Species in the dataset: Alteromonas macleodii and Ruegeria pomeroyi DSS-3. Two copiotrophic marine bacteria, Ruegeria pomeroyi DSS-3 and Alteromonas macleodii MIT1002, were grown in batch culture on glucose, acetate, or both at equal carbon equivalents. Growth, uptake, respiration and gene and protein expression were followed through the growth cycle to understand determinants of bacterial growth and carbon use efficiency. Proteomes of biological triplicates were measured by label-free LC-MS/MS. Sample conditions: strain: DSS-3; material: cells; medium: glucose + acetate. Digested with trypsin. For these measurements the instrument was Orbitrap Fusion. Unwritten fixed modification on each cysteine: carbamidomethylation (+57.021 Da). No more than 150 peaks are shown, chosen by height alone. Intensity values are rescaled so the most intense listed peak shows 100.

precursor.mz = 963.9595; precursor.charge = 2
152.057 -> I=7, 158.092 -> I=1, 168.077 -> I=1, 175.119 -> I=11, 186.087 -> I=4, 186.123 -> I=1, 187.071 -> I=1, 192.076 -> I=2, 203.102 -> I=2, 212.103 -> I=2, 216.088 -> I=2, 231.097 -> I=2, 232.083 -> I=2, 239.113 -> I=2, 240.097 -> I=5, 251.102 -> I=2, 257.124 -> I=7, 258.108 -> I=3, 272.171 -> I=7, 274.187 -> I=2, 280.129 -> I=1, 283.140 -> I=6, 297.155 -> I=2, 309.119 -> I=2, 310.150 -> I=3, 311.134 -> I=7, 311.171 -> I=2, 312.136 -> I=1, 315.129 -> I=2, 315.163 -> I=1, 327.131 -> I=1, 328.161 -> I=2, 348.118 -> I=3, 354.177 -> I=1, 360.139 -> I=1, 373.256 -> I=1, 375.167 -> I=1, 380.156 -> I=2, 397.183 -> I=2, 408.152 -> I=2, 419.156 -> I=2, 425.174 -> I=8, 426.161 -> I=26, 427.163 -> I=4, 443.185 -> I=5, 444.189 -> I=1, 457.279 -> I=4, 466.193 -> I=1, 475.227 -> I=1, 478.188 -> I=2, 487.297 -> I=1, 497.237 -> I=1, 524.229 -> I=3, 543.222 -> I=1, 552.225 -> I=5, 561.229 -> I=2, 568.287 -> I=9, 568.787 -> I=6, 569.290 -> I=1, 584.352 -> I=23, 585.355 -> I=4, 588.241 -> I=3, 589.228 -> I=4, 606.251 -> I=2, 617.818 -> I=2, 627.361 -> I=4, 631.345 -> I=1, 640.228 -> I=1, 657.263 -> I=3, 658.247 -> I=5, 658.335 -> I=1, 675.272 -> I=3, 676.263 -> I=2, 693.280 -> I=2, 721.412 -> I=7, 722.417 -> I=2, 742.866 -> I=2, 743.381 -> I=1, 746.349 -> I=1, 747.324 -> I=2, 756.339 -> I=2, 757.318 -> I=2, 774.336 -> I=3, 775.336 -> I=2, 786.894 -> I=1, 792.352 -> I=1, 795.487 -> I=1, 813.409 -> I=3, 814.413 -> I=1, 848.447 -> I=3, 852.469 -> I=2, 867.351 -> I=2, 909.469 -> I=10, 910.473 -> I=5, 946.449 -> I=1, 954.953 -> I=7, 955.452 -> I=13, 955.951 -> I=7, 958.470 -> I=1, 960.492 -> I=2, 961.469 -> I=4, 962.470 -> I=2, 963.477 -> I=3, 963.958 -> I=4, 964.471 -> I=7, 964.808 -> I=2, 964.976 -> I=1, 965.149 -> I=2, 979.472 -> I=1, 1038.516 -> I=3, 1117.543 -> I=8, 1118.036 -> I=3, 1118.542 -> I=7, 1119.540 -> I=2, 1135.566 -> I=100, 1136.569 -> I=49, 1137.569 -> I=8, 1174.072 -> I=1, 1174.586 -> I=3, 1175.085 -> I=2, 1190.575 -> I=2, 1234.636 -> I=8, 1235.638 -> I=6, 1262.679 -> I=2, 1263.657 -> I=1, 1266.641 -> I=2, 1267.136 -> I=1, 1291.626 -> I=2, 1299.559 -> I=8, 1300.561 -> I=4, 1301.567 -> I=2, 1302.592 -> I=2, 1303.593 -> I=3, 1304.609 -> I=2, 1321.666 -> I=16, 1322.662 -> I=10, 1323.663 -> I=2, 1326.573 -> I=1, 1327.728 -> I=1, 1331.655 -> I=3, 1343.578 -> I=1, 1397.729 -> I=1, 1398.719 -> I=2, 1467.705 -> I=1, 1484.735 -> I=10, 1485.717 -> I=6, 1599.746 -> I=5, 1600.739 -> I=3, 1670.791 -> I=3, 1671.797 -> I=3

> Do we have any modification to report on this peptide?
No modifications to list.

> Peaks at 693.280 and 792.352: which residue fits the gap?
The spacing comes out at 99.072. That corresponds to valine (V), residue mass 99.068.

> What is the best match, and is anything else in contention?
  QGAADYSVPEGMHPNVVR | 99%

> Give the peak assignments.
175.119,y1
274.187,y2
373.256,y3
487.297,y4
584.352,y5
721.412,y6
909.469,y8
1038.516,y9
1135.566,y10
568.287,y10^2
1234.636,y11
617.818,y11^2
1321.666,y12
1484.735,y13
742.866,y13^2
1599.746,y14
1670.791,y15
186.087,b2
257.124,b3
328.161,b4
443.185,b5
606.251,b6
693.280,b7
792.352,b8
1343.578,b13
1467.705,y13-NH3
168.077,b2-H2O
239.113,b3-H2O
240.097,b3-NH3
310.150,b4-H2O
311.134,b4-NH3
425.174,b5-H2O
426.161,b5-NH3
588.241,b6-H2O
589.228,b6-NH3
675.272,b7-H2O
774.336,b8-H2O
158.092,a2
954.953,p-H2O^2
955.452,p-NH3^2
963.958,p^2
187.071,internal AD
212.103,internal PN
251.102,internal YS
258.108,internal AAD
311.171,internal PNV
315.129,internal GAAD
552.225,internal PEGMH
312.136,b4-NH3+i
427.163,b5-NH3+i
444.189,b5+i
568.787,y10^2+i
569.290,y10^2+2i
585.355,y5+i
722.417,y6+i
775.336,b8-H2O+i
910.473,y8+i
955.951,p-NH3^2+i
1136.569,y10+i
1137.569,y10+2i
1235.638,y11+i
1322.662,y12+i
1323.663,y12+2i
1600.739,y14+i
1671.797,y15+i
Apparently also in the isolation window: TEEGKIYQRPFGGHTTEFGEGPAVQR, 3+, precursor 964.47. Ions: b2 231.097, b3 360.139, y6 627.361, b6 658.335, y9 960.492, y11 1190.575, y12 1291.626